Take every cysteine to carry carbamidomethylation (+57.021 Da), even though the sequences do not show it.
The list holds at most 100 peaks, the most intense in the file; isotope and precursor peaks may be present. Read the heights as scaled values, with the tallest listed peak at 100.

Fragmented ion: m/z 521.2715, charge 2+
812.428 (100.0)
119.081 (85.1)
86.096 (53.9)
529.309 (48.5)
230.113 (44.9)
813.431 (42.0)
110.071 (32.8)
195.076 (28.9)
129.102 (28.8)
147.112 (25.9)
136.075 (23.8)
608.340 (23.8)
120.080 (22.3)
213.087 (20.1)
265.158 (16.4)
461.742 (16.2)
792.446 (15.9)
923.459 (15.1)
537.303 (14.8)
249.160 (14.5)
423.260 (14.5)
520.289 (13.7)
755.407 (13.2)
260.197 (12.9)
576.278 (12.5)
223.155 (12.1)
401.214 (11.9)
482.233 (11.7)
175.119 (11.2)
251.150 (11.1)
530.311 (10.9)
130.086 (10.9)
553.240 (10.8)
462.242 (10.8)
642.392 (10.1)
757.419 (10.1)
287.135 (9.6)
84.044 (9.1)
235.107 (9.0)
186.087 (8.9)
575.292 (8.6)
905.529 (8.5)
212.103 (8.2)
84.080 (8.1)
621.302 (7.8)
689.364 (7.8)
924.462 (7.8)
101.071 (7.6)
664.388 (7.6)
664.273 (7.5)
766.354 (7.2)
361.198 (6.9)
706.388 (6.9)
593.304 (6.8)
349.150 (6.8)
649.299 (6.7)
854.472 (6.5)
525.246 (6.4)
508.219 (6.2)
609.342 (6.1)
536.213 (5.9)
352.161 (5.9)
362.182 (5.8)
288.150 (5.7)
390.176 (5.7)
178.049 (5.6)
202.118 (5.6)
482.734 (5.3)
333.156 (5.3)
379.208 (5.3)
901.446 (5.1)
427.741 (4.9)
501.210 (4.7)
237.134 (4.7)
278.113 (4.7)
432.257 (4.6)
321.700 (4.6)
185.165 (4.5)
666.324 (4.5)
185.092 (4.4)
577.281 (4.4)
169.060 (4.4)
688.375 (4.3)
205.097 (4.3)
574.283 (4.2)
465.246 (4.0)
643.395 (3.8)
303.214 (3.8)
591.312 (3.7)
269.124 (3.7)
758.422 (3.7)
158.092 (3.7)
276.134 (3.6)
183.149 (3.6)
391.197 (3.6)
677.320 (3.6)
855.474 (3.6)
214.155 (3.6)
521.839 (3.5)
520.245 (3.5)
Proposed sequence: TQGFANYLK [0.99]
Modifications: none
Formula: C48H72N12O14
Bond coverage: 7 of 8
Peptide ends: one end was not made by the enzyme
Peak assignments: 812.43 [y7+]; 86.10 [Imm-L/I]; 230.11 [b2+]; 813.43 [y7+ M+1]; 129.10 [y1-H2O+]; 147.11 [y1+]; 136.08 [Imm-Y]; 608.34 [y5+]; 120.08 [Imm-F]; 213.09 [b2-NH3+]; 923.46 [y8-NH3+]; 537.30 [y4+]; 423.26 [y3+]; 755.41 [y6+]; 260.20 [y2+]; 130.09 [y1-NH3+]; 287.14 [b3+]; 84.04 [Imm-Q-NH3]; 212.10 [b2-H2O+]; 84.08 [Imm-K-NH3]; 924.46 [y8-NH3+ M+1]; 101.07 [Imm-Q]; 349.15 [int. ANY]; 609.34 [y5+ M+1]; 390.18 [int. GFAN]; 202.12 [a2+]; 333.16 [int. QGF]; 591.31 [y5-NH3+]; 269.12 [b3-H2O+]; 276.13 [int. GFA]; 391.20 [int. NYL]

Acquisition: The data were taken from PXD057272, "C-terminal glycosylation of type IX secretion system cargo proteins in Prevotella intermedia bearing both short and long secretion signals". Organism: Prevotella intermedia ATCC 25611 = DSM 20706. The study characterises C-terminal glycosylation and signal cleavage of type IX secretion system cargo proteins in Prevotella intermedia, which carry short or long C-terminal signal domains. Membrane and outer membrane vesicle fractions were partially deglycosylated, separated by SDS-PAGE into gel segments and analysed by LC-MS/MS; culture fluid proteins below 10 kDa were analysed to locate cleavage sites. Sample details: strain: ATCC 25611; medium: brain-heart infusion and tryptic soy broth with hemin, vitamin K and cysteine; time: 24 h growth. Cleavage enzyme: trypsin. MS instrument: Orbitrap Fusion Lumos.